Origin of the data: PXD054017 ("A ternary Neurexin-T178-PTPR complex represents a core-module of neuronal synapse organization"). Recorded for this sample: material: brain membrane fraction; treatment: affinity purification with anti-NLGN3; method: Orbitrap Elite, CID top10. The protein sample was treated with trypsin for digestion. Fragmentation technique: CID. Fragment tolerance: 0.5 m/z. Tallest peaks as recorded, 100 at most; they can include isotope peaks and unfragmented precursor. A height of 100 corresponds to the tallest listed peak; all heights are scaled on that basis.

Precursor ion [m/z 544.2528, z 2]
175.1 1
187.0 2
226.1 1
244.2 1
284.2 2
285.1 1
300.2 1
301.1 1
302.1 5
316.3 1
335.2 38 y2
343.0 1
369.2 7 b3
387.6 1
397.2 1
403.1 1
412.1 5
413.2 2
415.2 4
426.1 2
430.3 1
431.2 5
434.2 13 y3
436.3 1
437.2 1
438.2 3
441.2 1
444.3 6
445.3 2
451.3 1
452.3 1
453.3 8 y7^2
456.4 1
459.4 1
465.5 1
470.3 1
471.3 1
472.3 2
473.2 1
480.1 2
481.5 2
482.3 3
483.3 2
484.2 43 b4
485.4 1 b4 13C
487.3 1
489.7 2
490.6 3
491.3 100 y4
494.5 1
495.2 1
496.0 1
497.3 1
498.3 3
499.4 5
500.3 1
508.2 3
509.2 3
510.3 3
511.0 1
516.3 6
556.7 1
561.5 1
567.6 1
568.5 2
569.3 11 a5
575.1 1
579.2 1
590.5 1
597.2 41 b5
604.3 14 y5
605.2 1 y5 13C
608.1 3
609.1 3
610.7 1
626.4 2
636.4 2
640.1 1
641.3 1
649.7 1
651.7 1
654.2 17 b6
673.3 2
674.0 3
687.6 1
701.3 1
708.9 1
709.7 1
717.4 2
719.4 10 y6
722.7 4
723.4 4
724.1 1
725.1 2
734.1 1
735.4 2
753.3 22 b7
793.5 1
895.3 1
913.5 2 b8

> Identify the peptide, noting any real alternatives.
(-17.03)-QAWDLGVC(+57.02)R
Match confidence: almost certain, 99%

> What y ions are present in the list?
y2, y3, y4, y5, y6 and y7.

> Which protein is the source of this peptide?
E3 ubiquitin-protein ligase TRIM21 (Trim21, D4ACF2, Rattus norvegicus), residues 365 to 373.

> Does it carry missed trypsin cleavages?
Zero.

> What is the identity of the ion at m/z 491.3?
Assignment for m/z 491.3: y4, i.e. the last 4 residues (GVCR), charge 1+.